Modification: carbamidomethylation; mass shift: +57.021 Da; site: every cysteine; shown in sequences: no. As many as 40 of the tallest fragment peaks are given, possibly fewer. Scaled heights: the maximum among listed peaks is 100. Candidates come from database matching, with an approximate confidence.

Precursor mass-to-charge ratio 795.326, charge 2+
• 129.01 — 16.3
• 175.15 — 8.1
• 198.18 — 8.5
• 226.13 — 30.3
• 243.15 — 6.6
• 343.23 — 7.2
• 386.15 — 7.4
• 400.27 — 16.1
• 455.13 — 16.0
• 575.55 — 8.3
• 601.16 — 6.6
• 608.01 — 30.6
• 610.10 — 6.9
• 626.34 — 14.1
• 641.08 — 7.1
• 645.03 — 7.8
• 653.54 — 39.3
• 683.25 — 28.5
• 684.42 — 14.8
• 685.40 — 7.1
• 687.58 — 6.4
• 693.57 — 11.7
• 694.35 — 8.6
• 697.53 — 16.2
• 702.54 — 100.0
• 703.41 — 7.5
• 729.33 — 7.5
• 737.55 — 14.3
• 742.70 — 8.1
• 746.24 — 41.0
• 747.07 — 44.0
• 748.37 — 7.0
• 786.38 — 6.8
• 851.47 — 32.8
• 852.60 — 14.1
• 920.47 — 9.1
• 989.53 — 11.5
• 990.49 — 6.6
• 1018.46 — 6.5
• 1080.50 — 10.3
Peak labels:
ion	m/z
y1	175.15
y3	343.23
y4	400.27
y6	626.34
y12-H2O 2+	645.03
y13-H3PO4 2+ or y12 2+	653.54
y7	683.25
y7 isotope	684.42
y13 2+	702.54
prec-H3PO4 2+	746.24
prec-H2O 2+	786.38
y9	851.47
y9 isotope	852.60
y10-H3PO4	920.47
y10	1018.46
y11-H3PO4	1080.50
Rank 1: GEPQCS[Phospho]PAGPEGPAR (0.99)
Calculated mass: 1588.6341 Da
Source protein: Potassium/sodium hyperpolarization-activated cyclic nucleotide-gated channel 2 (HCN2, Q9UL51)
Organism: Homo sapiens

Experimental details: Sample from Homo sapiens. Sample details: material: fresh frozen brain tissue; clinical group: normal brain. For these measurements the instrument was Orbitrap Fusion Lumos. Fragments were measured at unit resolution, so match them within 0.5 m/z.